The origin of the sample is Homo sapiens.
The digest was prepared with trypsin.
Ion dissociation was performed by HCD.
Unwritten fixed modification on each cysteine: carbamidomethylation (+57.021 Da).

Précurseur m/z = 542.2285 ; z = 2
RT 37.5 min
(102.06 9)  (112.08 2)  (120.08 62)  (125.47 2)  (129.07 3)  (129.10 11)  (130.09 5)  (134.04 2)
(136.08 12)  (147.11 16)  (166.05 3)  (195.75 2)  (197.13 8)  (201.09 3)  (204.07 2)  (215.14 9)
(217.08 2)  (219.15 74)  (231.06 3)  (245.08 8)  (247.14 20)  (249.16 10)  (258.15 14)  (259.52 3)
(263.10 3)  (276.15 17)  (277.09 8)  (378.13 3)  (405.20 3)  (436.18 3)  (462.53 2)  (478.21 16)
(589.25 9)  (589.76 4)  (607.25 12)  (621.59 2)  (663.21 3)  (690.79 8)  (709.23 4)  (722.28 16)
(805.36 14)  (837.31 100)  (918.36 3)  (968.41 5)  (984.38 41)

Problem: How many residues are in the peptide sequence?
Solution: Peptide length = 9 residues.

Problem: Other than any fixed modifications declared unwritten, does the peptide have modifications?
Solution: No, none.

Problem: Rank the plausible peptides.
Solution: VFDDESDEK (prob. 0.99)

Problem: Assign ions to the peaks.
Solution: {"102.06": "E immonium", "120.08": "F immonium", "129.10": "y1-H2O+", "130.09": "y1-NH3+", "147.11": "y1+", "217.08": "int(ES)", "219.15": "a2+", "231.06": "int(DD)", "245.08": "int(DE)", "247.14": "b2+", "258.15": "y2-H2O+", "263.10": "int(FD)", "276.15": "y2+", "378.13": "int(FDD)", "478.21": "y4+", "589.25": "y5-H2O+", "607.25": "y5+", "722.28": "y6+", "837.31": "y7+", "984.38": "y8+"}

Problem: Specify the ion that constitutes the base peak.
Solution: m/z 837.31 corresponds to y7+, i.e. the last 7 residues (DDESDEK), charge 1+.

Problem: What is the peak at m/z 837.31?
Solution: What appears at m/z 837.31 is y7+, namely the last 7 residues (DDESDEK), charge 1+.